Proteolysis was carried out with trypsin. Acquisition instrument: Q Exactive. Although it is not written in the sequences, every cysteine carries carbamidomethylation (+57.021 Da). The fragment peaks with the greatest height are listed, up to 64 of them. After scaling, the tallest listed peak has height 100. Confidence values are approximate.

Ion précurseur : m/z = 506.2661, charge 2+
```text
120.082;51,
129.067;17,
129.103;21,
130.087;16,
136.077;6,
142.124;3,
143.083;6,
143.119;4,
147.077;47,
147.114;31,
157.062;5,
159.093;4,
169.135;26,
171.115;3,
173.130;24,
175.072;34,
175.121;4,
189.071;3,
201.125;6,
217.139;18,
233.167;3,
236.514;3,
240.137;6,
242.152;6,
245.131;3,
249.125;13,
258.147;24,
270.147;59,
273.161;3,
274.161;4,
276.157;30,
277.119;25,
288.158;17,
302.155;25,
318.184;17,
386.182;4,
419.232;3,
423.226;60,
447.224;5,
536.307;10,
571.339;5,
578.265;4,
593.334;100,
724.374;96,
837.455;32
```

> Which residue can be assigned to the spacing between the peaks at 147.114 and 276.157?
Peak-to-peak difference 129.043; matches glutamate (E), residue mass 129.043.

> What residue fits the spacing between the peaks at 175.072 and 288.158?
The residue mass of leucine or isoleucine (L/I) is 113.084, which matches the gap of 113.086.

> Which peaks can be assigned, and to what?
147.11 = y(1)+ +K; 276.16 = y(2)+ +E; 423.23 = y(3)+ +F; 536.31 = y(4)+ +I; 593.33 = y(5)+ +G; 724.37 = y(6)+ +M; 837.46 = y(7)+ +L; 419.23 = y(7)++; 175.07 = b(2)+ +SS; 288.16 = b(3)+ +L; 129.10 = y(1)-H2O+; 130.09 = y(1)-NH3+; 258.15 = y(2)-H2O+; 157.06 = b(2)-H2O+; 270.15 = b(3)-H2O+; 147.08 = a(2)+; 143.12 = int GI-CO; 171.12 = int GI; 173.13 = int SL-CO; 189.07 = int MG; 201.13 = int SL; 217.14 = int LM-CO; 245.13 = int LM; 249.13 = int FE-CO; 277.12 = int FE; 302.16 = int LMG; 318.18 = int GIF; 447.22 = int GIFE; 120.08 = immonium F

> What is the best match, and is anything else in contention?
SSLMGIFEK
Assignment confidence: 99%

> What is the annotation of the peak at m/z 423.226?
m/z 423.226 is due to y(3)+, that is, the last 3 residues (FEK), charge 1+.

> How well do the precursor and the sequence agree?
The calculated m/z equals 506.2626; accordingly, the error equals +6.9 ppm.